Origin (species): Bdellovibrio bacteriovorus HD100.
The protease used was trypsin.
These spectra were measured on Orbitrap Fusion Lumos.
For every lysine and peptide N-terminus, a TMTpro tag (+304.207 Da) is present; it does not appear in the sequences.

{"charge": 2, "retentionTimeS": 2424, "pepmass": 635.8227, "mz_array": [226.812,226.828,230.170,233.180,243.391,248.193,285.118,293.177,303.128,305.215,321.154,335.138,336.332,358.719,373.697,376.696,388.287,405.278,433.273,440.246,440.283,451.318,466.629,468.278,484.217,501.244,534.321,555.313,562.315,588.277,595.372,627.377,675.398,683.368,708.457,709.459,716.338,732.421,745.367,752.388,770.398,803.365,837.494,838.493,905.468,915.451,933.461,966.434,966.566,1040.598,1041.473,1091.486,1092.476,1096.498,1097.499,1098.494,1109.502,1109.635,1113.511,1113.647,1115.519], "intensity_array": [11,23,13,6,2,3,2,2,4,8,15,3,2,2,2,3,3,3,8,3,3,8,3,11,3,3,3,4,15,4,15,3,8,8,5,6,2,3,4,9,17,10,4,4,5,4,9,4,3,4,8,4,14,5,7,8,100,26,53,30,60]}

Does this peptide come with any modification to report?
No.

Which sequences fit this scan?
YSQSYYR (confident)

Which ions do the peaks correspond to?
305.22 (tag ion), 321.15 (y2-NH3), 440.28 (a1), 468.28 (b1), 484.22 (y3-NH3), 501.24 (y3), 555.31 (b2), 588.28 (y4), 683.37 (b3), 716.34 (y5), 752.39 (b4-H2O), 770.40 (b4), 803.37 (y6), 905.47 (a5), 915.45 (b5-H2O), 933.46 (b5)